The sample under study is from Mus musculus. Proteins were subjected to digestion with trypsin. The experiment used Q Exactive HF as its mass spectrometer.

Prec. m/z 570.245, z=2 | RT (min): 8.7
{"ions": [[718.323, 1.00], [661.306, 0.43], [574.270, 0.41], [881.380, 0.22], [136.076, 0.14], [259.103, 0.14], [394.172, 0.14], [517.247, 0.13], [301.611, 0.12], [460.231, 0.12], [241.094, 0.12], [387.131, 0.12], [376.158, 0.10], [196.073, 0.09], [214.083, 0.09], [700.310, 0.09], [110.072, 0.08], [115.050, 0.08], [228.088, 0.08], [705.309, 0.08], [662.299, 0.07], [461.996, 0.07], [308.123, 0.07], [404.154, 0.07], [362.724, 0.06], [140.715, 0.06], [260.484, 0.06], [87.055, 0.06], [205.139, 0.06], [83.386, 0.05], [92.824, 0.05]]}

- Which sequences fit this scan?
  GGGSYGSGGGGGGGR
Match probability: 99%

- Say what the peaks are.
  a2 = 87.055, b2 = 115.050, imm Y = 136.076, b4-H2O = 241.094, b4 = 259.103, int. GSY = 308.123, b5-H2O = 404.154, y6 = 460.231, y7 = 517.247, y8 = 574.270, y9 = 661.306, y10-H2O = 700.310, y10 = 718.323, y11 = 881.380

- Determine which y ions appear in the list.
  y6, y7, y8, y9, y10 and y11.

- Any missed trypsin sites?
  None.

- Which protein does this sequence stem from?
  Keratin, type II cytoskeletal 1 (KRT1, P04264, Homo sapiens), residues 535 to 549.